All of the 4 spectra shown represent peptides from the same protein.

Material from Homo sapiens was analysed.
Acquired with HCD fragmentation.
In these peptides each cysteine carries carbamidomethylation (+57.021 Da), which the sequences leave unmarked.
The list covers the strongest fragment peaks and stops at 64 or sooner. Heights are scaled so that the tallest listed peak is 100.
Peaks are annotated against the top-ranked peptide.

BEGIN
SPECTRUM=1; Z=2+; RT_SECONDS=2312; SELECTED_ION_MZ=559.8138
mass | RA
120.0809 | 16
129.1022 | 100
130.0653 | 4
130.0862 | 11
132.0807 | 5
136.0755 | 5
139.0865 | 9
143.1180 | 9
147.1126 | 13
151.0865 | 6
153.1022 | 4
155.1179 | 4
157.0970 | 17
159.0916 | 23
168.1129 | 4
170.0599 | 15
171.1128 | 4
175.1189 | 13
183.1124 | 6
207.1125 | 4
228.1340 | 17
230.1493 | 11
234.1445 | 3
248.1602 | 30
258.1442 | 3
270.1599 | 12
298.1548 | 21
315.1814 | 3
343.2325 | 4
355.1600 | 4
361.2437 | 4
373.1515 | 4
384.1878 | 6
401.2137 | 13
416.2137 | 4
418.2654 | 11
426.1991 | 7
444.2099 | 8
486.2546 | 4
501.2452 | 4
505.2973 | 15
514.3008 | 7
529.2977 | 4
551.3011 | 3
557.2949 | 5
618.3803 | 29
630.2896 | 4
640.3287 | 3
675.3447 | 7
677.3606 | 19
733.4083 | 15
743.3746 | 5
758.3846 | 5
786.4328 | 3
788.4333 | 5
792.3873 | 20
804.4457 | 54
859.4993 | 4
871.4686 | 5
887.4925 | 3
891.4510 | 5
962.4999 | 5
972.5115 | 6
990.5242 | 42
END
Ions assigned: 147.1126: y1+ +K, 248.1602: y2+ +T, 361.2437: y3+ +I, 418.2654: y4+ +G, 505.2973: y5+ +S, 618.3803: y6+ +L, 733.4083: y7+ +D, 804.4457: y8+ +A, 990.5242: y9+ +W, 315.1814: b2+ +KW, 501.2452: b4+ +AD, 758.3846: b7+ +LSG, 871.4686: b8+ +I, 972.5115: b9+ +T, 129.1022: y1-H2O+, 130.0862: y1-NH3+, 230.1493: y2-H2O+, 343.2325: y3-H2O+, 786.4328: y8-H2O+, 298.1548: b2-NH3+, 551.3011: p-NH3++, 143.1180: internal GI-CO, 171.1128: internal GI, 258.1442: internal LSG, 373.1515: internal WAD, 159.0916: immonium W
Sequence: KWADLSGITK
How sure: 99%

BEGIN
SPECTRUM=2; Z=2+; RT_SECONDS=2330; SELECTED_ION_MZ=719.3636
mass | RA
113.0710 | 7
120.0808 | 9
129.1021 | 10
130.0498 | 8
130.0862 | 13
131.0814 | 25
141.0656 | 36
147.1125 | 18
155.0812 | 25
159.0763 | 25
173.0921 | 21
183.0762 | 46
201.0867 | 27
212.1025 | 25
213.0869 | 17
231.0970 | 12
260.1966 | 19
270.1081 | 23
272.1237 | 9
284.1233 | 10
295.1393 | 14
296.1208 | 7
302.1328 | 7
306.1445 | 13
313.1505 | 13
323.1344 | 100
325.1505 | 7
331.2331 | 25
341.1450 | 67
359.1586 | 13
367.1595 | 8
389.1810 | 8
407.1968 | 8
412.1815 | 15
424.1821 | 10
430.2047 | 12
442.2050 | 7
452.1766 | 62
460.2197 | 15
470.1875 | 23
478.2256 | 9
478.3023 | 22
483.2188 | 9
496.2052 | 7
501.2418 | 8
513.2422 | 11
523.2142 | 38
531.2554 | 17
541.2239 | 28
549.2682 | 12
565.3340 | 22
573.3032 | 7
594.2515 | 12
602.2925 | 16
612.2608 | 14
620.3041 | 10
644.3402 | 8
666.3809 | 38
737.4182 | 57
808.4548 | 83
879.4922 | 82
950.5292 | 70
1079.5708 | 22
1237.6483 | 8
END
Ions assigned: 147.1125: y1+ +K, 260.1966: y2+ +I, 331.2331: y3+ +A, 478.3023: y4+ +F, 565.3340: y5+ +S, 666.3809: y6+ +T, 737.4182: y7+ +A, 808.4548: y8+ +A, 879.4922: y9+ +A, 950.5292: y10+ +A, 1079.5708: y11+ +E, 1237.6483: y13+ +GT, 201.0867: b2+ +EA, 359.1586: b4+ +GT, 129.1021: y1-H2O+, 130.0862: y1-NH3+, 183.0762: b2-H2O+, 341.1450: b4-H2O+, 470.1875: b5-H2O+, 541.2239: b6-H2O+, 612.2608: b7-H2O+, 173.0921: a2+, 131.0814: internal GT-CO, 141.0656: internal GT-H2O, 159.0763: internal GT, 213.0869: internal TE-H2O, 231.0970: internal TE, 272.1237: internal EAA, 284.1233: internal TEA-H2O, 302.1328: internal TEA, 306.1445: internal SFA, 120.0808: immonium F
Sequence: EAGTEAAAATSFAIK
How sure: 99%

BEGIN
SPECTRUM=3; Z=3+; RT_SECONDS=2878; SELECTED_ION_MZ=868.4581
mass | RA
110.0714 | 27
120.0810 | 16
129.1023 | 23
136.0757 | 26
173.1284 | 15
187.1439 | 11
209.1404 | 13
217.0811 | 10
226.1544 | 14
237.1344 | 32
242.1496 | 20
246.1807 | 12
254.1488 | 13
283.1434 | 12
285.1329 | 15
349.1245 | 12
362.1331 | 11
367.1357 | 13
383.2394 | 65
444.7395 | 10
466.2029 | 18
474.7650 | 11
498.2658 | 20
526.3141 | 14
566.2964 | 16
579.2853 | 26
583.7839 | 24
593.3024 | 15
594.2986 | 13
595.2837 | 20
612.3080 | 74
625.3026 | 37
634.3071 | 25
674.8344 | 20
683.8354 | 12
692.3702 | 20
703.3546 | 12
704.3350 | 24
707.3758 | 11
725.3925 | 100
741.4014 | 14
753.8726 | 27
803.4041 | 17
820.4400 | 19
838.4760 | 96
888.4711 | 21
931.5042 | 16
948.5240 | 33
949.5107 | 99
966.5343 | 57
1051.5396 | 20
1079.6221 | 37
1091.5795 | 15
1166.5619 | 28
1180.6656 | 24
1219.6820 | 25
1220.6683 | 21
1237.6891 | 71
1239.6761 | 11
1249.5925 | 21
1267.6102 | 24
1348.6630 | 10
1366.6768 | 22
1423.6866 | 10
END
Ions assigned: 246.1807: y2+ +VK, 383.2394: y3+ +H, 498.2658: y4+ +D, 612.3080: y5+ +N, 725.3925: y6+ +I, 838.4760: y7+ +L, 966.5343: y8+ +Q, 1079.6221: y9+ +I, 1180.6656: y10+ +T, 1237.6891: y11+ +G, 526.3141: b4+, 741.4014: b6+ +TN, 888.4711: b7+ +F, 444.7395: b7++, 1051.5396: b8+ +Y, 1166.5619: b9+ +D, 583.7839: b9++, 1267.6102: b10+ +T, 634.3071: b10++, 1366.6768: b11+ +V, 683.8354: b11++, 1423.6866: b12+ +G, 129.1023: y1-H2O+, 594.2986: y5-H2O+, 595.2837: y5-NH3+, 707.3758: y6-H2O+, 948.5240: y8-H2O+, 949.5107: y8-NH3+, 474.7650: y8-H2O++, 1219.6820: y11-H2O+, 1220.6683: y11-NH3+, 1249.5925: b10-H2O+, 625.3026: b10-H2O++, 1348.6630: b11-H2O+, 674.8344: b11-H2O++, 753.8726: b13-H2O++, 209.1404: internal HV-CO, 217.0811: internal DT, 237.1344: internal HV, 242.1496: internal IQ, 285.1329: internal FH, 367.1357: internal NDH, 466.2029: internal NDHV, 110.0714: immonium H, 120.0810: immonium F, 136.0757: immonium Y
Sequence: KLFHTNFYDTVGTIQLINDHVK
How sure: 99%

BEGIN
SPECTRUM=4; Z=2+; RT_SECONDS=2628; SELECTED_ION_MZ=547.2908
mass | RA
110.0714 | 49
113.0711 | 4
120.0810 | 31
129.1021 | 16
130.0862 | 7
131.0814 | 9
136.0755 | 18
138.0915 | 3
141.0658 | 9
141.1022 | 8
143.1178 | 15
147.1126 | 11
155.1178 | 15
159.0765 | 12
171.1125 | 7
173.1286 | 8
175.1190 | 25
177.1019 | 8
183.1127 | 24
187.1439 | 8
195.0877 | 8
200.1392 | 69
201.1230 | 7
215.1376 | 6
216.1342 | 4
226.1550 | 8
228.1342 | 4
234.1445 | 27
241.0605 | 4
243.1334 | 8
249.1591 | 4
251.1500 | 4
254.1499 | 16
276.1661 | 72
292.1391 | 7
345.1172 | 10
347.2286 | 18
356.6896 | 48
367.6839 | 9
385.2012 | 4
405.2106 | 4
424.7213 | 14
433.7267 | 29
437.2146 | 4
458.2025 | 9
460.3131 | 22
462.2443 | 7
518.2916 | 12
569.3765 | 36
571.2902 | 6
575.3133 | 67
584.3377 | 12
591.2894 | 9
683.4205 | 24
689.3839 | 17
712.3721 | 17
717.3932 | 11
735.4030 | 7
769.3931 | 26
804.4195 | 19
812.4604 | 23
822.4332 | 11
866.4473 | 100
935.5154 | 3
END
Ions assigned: 175.1190: y1+ +R, 276.1661: y2+ +T, 405.2106: y3+ +E, 518.2916: y4+ +L, 575.3133: y5+ +G, 712.3721: y6+ +H, 356.6896: y6++, 769.3931: y7+ +G, 385.2012: y7++, 866.4473: y8+ +P, 433.7267: y8++, 228.1342: b2+ +NL, 424.7213: y8-H2O++, 200.1392: a2+, 143.1178: internal GL-CO, 171.1125: internal GL, 195.0877: internal GH, 215.1376: internal LE-CO, 243.1334: internal LE, 292.1391: internal PGH, 437.2146: internal HGLE, 462.2443: internal PGHGL, 591.2894: internal PGHGLE, 110.0714: immonium H
Sequence: NLPGHGLETR
How sure: 99%

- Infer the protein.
  Kallistatin (SERPINA4, P29622).

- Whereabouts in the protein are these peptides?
  NLPGHGLETR (129-138), KLFHTNFYDTVGTIQLINDHVK (166-187), KWADLSGITK (344-353), EAGTEAAAATSFAIK (372-386).

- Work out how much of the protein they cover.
  57 of 427 amino acid residues (13%).